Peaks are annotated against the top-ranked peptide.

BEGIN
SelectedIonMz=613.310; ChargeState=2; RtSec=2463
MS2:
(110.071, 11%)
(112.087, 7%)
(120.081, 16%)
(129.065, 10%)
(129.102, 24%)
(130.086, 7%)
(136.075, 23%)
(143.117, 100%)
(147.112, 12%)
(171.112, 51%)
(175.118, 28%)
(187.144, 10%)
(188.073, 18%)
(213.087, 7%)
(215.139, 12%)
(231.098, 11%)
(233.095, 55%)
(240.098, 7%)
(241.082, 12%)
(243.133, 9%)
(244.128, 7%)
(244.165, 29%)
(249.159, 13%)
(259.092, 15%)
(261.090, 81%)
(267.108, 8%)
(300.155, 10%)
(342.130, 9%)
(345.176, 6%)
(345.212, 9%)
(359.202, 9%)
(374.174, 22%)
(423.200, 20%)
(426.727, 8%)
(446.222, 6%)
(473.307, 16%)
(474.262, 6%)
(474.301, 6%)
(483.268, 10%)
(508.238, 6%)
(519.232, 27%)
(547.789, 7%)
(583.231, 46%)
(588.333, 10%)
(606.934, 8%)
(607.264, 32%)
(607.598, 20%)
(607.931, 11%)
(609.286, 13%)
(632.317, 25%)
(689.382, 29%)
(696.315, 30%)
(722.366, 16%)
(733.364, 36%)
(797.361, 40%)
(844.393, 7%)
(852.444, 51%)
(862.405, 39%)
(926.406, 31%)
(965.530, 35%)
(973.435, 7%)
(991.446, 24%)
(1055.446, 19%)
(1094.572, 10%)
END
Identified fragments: 147.112 = y1 | 244.165 = y2 | 345.212 = y3 | 473.307 = y4 | 588.333 = y5 | 689.382 = y6 | 852.444 = y7 | 426.727 = y7^2+ | 965.530 = y8 | 483.268 = y8^2+ | 1094.572 = y9 | 547.789 = y9^2+ | 261.090 = b2 | 374.174 = b3 | 129.102 = y1-H2O | 130.086 = y1-NH3 | 474.262 = y8-H2O^2+ | 233.095 = a2 | 345.176 = internal TDK | 446.222 = internal TDKT | 508.238 = internal YTDK | 136.075 = immonium Y
Call: MELYTDKTPK [high, 99%]
Matched intensity: 36%; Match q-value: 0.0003; Observed mass: 1224.605 Da

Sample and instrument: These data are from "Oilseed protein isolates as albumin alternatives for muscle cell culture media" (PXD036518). Recorded for this sample: organism: Brassica napus; material: rapeseed protein isolate; extract: alkaline extraction, acid precipitation, soluble at pH 7.2, ultrafiltration 3 kDa. The digest was prepared with trypsin. MS2 spectra: HCD, acquired on Orbitrap Exploris 480.